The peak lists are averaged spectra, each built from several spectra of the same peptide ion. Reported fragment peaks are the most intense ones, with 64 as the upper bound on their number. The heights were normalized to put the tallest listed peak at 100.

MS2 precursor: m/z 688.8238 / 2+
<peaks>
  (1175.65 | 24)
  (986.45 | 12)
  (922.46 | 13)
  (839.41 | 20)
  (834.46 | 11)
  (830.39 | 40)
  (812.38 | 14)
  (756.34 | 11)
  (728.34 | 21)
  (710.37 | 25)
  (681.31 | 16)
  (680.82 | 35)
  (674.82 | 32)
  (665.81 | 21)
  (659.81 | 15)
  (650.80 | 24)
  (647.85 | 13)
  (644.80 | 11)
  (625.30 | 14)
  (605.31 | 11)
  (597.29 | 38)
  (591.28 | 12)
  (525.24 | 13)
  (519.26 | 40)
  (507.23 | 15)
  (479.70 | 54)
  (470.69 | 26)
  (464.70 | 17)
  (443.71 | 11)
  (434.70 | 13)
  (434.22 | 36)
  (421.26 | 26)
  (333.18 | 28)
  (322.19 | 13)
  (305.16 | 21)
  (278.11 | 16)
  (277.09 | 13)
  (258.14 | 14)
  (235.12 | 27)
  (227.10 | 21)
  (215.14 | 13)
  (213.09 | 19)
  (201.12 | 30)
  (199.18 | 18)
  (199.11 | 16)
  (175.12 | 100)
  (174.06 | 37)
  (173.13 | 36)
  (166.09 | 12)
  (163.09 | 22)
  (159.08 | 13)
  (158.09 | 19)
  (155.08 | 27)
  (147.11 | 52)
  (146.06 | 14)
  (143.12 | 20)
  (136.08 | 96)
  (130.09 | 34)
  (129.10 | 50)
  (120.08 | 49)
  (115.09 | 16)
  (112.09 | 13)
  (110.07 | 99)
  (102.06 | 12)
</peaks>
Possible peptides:
1. ISW[Trp->Kynurenin]M[Oxidation]EIYTGEK | 0.99
Modifications: oxidation to kynurenine on W3 and oxidation on M4; Chemical formula: C61H93N13O21S; Backbone bonds with an ion: 8 of 10; From protein: Isocitrate dehydrogenase [NADP] (icd, P08200); Location: 63-73; Residues whose order the peaks leave open: I1-S2, G9-E10
Fragment assignments: 147.11: y1 | 333.18: y3 | 434.22: y4 | 597.29: y5 | 710.37: y6 | 839.41: y7 | 986.45: y8 | 201.12: b2 | 129.10: y1-H2O | 130.09: y1-NH3 | 258.14: y2-H2O | 922.46: y8-CH4SO | 173.13: a2 | 102.06: imm(E) | 136.08: imm(Y)

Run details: The sample derives from Escherichia coli. Frag. method: HCD.